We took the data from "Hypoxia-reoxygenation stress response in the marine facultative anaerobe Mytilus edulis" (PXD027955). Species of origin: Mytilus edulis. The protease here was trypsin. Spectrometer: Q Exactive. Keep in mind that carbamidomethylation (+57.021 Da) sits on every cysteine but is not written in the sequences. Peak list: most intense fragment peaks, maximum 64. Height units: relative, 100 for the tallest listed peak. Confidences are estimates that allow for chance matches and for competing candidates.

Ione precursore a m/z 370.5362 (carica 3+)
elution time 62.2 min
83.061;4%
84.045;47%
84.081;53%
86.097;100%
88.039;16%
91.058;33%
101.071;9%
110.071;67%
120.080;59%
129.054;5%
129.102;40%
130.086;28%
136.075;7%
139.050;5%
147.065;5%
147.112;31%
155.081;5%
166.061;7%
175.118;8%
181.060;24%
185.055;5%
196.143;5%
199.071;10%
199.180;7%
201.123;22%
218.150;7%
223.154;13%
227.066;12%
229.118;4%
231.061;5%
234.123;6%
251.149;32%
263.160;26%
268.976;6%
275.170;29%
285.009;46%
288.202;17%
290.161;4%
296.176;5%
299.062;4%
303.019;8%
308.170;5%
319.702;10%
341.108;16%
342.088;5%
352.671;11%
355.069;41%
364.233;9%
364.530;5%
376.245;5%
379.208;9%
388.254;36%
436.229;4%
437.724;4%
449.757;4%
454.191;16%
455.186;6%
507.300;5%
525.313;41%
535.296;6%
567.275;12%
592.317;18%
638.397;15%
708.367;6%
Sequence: QDDLIHLGAK, confident
PTMs: none | Formula: C48H80N14O16 | Calculated mass: 1108.5877 Da | Precursor mass error: -0.8 ppm | From protein: Inactive rhomboid protein 2 (MEDL_40396, A0A8S3T0R8) | Protein's organism: Mytilus edulis | Residues the ladder does not order: Q1-D3
Peaks accounted for: 84.045: immonium Q-NH3, 84.081: immonium K-NH3, 86.097: immonium L/I, 88.039: immonium D, 101.071: a1, 110.071: immonium H, 129.102: y1-H2O, 130.086: y1-NH3, 147.112: y1, 201.123: y2-NH3, 218.150: y2, 223.154: internal-IH-CO, 227.066: b2-NH3, 229.118: internal-DL, 231.061: internal-DD, 251.149: internal-IH, 263.160: y5++, 275.170: y3, 308.170: internal-HLG, 319.702: y6++, 341.108: b3-H2O, 352.671: b6-H2O++, 364.233: internal-LIH, 364.530: p-H2O+++, 376.245: y7++, 379.208: internal-HLGA, 388.254: y4, 437.724: b8-H2O++, 454.191: b4-H2O, 525.313: y5, 567.275: b5-H2O, 638.397: y6